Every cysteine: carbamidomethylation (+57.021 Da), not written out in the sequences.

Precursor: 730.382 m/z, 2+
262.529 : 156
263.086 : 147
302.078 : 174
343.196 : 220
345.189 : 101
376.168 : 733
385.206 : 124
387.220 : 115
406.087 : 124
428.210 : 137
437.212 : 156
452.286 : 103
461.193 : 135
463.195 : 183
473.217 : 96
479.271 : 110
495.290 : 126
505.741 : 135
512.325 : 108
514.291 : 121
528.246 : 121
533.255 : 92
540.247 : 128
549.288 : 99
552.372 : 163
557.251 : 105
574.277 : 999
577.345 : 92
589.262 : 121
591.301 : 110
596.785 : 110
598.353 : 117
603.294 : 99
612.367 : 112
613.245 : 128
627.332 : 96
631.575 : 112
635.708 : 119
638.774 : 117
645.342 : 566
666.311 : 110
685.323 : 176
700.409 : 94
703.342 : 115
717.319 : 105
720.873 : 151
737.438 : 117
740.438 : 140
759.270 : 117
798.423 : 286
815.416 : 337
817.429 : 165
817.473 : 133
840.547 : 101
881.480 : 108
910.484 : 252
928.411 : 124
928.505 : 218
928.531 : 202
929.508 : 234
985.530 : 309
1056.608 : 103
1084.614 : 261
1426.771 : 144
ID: SSGQITQIIGVIDE
Conf.: 0.75
Also possible: none
Measured neutral mass: 1458.749 Da
Fragment annotation: y2 = 263.09, internal QIT = 343.20, y3 = 376.17, internal GVID = 385.21, b6-NH3 = 557.25, b6 = 574.28, y6-H2O = 627.33, y6 = 645.34, b7-NH3 = 685.32, b8 = 815.42, b9-H2O = 910.48, b9 = 928.51, b9 M+1 = 929.51, b10 = 985.53, b11 = 1084.61

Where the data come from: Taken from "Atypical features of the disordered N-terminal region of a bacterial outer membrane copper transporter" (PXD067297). Derived from Caulobacter vibrioides NA1000. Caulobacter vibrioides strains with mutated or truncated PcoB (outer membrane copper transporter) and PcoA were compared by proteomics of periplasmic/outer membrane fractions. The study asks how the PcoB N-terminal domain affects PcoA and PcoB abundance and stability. The digesting enzyme was trypsin. MS instrument: timsTOF Pro.